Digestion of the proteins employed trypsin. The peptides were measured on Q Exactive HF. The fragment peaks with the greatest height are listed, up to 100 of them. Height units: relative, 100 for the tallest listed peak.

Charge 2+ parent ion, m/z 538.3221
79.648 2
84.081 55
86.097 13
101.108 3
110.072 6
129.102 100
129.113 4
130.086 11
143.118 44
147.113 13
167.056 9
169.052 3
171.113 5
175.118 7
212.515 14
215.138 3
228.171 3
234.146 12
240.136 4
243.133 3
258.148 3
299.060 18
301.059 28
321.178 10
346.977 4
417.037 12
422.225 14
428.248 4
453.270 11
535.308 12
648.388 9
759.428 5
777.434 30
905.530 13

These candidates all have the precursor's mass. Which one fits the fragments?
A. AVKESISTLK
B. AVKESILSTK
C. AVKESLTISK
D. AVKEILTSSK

D, AVKEILTSSK.

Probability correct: 0.99
Interpreted peaks:
mz,ion
84.081,immonium K-NH3
86.097,immonium L/I
101.108,immonium K
129.102,y1-H2O
130.086,y1-NH3
143.118,a2
147.113,y1
171.113,b2
215.138,internal LT
228.171,internal VK
234.146,y2
243.133,internal EI
321.178,y3
422.225,y4
428.248,b4
453.270,y8 2+
535.308,y5
648.388,y6
759.428,y7-H2O
777.434,y7
905.530,y8